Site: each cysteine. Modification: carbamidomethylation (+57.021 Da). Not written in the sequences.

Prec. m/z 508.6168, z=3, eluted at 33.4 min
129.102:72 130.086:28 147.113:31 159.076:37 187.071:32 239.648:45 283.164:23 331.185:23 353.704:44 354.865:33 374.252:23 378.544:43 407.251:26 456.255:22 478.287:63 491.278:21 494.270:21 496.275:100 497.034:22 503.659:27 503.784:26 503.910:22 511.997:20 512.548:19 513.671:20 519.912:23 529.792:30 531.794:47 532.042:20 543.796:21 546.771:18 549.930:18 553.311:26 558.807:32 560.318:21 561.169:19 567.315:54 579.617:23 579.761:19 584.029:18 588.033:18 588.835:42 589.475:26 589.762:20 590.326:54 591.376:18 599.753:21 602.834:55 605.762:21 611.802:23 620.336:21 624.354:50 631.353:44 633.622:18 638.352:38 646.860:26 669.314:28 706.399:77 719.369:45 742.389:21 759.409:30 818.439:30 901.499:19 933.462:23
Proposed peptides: {"RHIAIDVETDRAK": "99%"}
Modified residues: none
Elemental formula: C64H110N22O21
Theoretical neutral mass: 1522.8216 Da
Error: +4.6 ppm
Matched intensity: 29%
Bond coverage: 8 of 12
From protein: Chromodomain-helicase-DNA-binding protein 7 (LOC113501251, A0A7E5WBN9)
Location: 2857-2869
Observed mass: 1522.829 Da
Interpreted peaks:
706.399 → b6
129.102 → y1-H2O
478.287 → b4
590.326 → y5
239.648 → b4++
719.369 → y6
353.704 → b6++
147.113 → y1
818.439 → y7
130.086 → y1-NH3
407.251 → b3
374.252 → y3
933.462 → y8
591.376 → b5

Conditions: The origin of the sample is Trichoplusia ni. Recorded for this sample: strain: High Five cells; material: purified recombinant human UBR4/KCMF1/CALM1 complex with copurified insect proteins; extract: HisTrap affinity and size-exclusion purification. The digesting enzyme was trypsin. The spectra come from Orbitrap Exploris 480, and fragmentation was by HCD.